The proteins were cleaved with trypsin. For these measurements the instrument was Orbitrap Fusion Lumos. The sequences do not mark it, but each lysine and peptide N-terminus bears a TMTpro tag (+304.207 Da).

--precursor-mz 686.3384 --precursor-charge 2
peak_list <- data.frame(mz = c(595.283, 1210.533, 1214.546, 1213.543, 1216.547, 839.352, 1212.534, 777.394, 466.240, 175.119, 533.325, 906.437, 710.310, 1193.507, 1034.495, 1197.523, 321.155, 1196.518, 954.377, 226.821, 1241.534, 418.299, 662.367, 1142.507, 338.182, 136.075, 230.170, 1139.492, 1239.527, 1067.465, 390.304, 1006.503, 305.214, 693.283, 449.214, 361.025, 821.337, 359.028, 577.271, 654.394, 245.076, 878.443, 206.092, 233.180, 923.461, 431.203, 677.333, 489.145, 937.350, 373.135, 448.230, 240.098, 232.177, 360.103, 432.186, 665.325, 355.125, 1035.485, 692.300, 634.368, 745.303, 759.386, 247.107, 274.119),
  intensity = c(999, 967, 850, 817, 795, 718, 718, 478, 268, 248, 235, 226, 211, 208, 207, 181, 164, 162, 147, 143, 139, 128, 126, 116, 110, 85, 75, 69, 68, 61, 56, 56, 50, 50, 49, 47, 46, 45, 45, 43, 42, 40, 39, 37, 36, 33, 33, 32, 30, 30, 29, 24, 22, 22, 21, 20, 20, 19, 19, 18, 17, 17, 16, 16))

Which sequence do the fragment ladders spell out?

The precursor's neutral mass is 1370.662 Da, given m/z 686.3384 and charge 2+.

y series, reading in from the C-terminus, initial value water plus a proton (19.018):
y1 175.119: +156.101 = R
y2 338.182: +163.063 = Y
y3 466.240: +128.058 = Q
y4 595.283: +129.043 = E
y5 710.310: +115.027 = D
y6 839.352: +129.042 = E
y7 954.377: +115.025 = D
Subtract the last y ion from the whole peptide (MH+): 417.29 = L/I with the terminal +304.21

b ions in order from the N-terminus, measured from a proton (1.007):
b1 418.299: +417.292 = L/I with the terminal +304.21
b2 533.325: +115.026 = D
b3 662.367: +129.042 = E
b4 777.394: +115.027 = D
b5 906.437: +129.043 = E
b6 1034.495: +128.058 = Q
What remains between the final b ion and the whole peptide (MH+, less water)? 319.16 = a gap consistent with R + Y

This spectrum was matched to LDEDEQYR, which has a computed mass of 1370.664 Da. The masses do not tell L from I, so that choice is not read from the ladders.

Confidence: 0.99
What each peak is:
175.119  y1
338.182  y2
466.240  y3
595.283  y4
710.310  y5
839.352  y6
954.377  y7
418.299  b1
533.325  b2
662.367  b3
777.394  b4
906.437  b5
1034.495  b6
321.155  y2-17
448.230  y3-18
449.214  y3-17
577.271  y4-18
692.300  y5-18
693.283  y5-17
821.337  y6-18
937.350  y7-17
759.386  b4-18
390.304  a1
634.368  a3
878.443  a5
1006.503  a6
677.333  precursor-18^2
245.076  int. DE
355.125  int. DEQ-18
360.103  int. DED
373.135  int. DEQ
489.145  int. DEDE
136.075  Imm-Y
305.214  tag ion